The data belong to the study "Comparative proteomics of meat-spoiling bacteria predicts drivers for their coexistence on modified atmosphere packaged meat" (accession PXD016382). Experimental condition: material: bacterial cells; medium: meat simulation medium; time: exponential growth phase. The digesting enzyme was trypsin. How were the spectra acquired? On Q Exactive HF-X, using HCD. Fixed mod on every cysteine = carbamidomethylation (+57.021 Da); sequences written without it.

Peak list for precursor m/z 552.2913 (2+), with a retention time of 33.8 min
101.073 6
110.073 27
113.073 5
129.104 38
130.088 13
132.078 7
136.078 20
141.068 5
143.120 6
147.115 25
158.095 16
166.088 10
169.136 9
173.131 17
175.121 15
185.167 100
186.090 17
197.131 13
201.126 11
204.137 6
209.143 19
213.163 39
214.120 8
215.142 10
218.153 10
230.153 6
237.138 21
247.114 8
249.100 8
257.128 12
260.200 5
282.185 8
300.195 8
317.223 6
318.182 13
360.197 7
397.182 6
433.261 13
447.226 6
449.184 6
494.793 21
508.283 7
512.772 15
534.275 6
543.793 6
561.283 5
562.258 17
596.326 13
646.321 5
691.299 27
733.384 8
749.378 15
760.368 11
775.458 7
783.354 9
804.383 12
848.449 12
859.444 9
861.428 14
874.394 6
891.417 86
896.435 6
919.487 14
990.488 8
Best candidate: LVSIEDENGK
Confidence in the match: 99%
PTMs: none; Backbone bonds with an ion: 9 of 9; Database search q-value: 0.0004; Protein: Nicotinate phosphoribosyltransferase (RAK27_09005, A0AAW9K3K9); Residues: 334-343; Species: Carnobacterium maltaromaticum
Ion assignments:
* 129.104 = y1-H2O
* 130.088 = y1-NH3
* 147.115 = y1
* 185.167 = a2
* 204.137 = y2
* 213.163 = b2
* 282.185 = b3-H2O
* 300.195 = b3
* 318.182 = y3
* 447.226 = y4
* 562.258 = y5
* 691.299 = y6
* 804.383 = y7
* 874.394 = y8-NH3
* 891.417 = y8
* 990.488 = y9
Probably mixed in: NAAVDATSDIK (2+), giving b2 186.090, b3 257.128, y2 260.200, y7 749.378, y8 848.449, y9 919.487